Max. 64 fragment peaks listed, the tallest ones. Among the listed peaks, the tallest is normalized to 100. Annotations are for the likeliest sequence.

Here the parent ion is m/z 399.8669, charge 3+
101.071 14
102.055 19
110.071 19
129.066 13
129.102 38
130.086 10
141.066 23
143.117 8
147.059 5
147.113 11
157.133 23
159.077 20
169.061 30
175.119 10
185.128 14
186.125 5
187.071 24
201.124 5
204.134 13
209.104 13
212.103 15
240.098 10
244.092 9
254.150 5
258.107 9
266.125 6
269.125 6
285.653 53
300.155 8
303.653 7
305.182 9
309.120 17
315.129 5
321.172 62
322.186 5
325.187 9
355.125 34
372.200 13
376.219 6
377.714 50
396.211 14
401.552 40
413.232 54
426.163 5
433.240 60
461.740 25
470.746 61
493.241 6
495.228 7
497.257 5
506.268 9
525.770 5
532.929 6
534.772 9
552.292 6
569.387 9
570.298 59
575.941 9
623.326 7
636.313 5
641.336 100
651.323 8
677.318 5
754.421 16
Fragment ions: 101.071: internal GA-28; 102.055: a1; 110.071: imm. H; 129.066: internal GA; 129.102: y1-18; 130.086: y1-17; 147.113: y1; 157.133: internal AI-28; 159.077: a2; 169.061: b2-18; 185.128: internal AI; 186.125: y2-18; 187.071: b2; 204.134: y2; 209.104: internal AH; 240.098: b3-18; 244.092: internal GAD; 258.107: b3; 266.125: internal AHG; 285.653: y6(2+); 300.155: internal DAI; 305.182: y3; 315.129: internal GADA; 321.172: y7(2+); 322.186: internal IAH; 355.125: b4-18; 376.219: y4; 377.714: y8(2+); 413.232: y9(2+); 426.163: b5-18; 433.240: y5; 461.740: y10-18(2+); 470.746: y10(2+); 497.257: y11-18(2+); 506.268: y11(2+); 525.770: y12-18(2+); 534.772: y12(2+); 552.292: y6-18; 570.298: y6; 623.326: y7-18; 641.336: y7; 754.421: y8
Peptide candidates:
1. EGADAIAHGATGK | secure
PTMs: none; Monoisotopic mass: 1196.5786 Da; Explained intensity: 80%; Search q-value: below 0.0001; Source protein: Argininosuccinate synthase (argG, B2UP27)

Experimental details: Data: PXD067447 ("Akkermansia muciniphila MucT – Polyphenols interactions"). The sample originates from Akkermansia muciniphila ATCC BAA-835. Experimental condition: strain: MucT (ATCC BAA-835); material: cells; medium: basal medium; treatment: vehicle control; time: 21 h. Digestion: trypsin. For these measurements the instrument was Orbitrap Exploris 480 and fragmentation was done by HCD.